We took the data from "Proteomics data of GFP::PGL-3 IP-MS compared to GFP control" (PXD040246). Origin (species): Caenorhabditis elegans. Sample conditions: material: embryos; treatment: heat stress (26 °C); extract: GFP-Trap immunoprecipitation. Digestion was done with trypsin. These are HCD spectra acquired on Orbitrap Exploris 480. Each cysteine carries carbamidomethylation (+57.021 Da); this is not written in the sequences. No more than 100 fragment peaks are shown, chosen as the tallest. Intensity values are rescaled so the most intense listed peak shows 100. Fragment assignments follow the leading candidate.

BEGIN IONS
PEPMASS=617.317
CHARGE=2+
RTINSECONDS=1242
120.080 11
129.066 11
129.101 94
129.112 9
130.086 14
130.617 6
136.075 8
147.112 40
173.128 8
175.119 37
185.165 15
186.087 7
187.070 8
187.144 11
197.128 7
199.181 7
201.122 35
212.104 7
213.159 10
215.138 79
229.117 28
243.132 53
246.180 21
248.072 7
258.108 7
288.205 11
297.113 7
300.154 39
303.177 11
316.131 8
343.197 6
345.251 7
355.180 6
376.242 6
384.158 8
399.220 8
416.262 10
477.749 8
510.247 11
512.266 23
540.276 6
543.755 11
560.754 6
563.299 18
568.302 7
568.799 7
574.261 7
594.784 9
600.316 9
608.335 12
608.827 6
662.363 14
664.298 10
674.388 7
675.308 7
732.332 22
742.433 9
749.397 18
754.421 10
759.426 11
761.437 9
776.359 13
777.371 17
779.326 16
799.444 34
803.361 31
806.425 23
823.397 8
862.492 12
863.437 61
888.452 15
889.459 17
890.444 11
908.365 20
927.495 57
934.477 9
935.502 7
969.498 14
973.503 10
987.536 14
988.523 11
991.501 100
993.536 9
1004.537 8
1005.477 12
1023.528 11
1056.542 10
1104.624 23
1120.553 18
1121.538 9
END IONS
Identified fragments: imm R (129.11); y1 (175.12); GAG internal (186.09); a2 (215.14); b2 (243.13); EGA internal (258.11); b3 (300.15); y2 (303.18); y3 (416.26); y4 (563.30); y5 (662.36); y6 (749.40); y8-CH4SO (799.44); y7 (806.43); y8 (863.44); y10-CH4SO (927.50); y9 (934.48); y10-H2O (973.50); y10 (991.50); y11-CH4SO (1056.54); y11 (1120.55)
Proposed peptide: IEGAGGSVM[+15.9949]IQR
Estimated probability: 99%
PTMs: oxidation on M9
Molecular formula: C50H88N16O18S
Calculated mass: 1232.6183 Da
Explained intensity: 41%
Backbone bonds with an ion: 11 of 11
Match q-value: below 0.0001
Source protein: Protein phosphatase ppm-1.A (ppm-1.A, Q19775)
Position in protein: 265-276
Protein's organism: Caenorhabditis elegans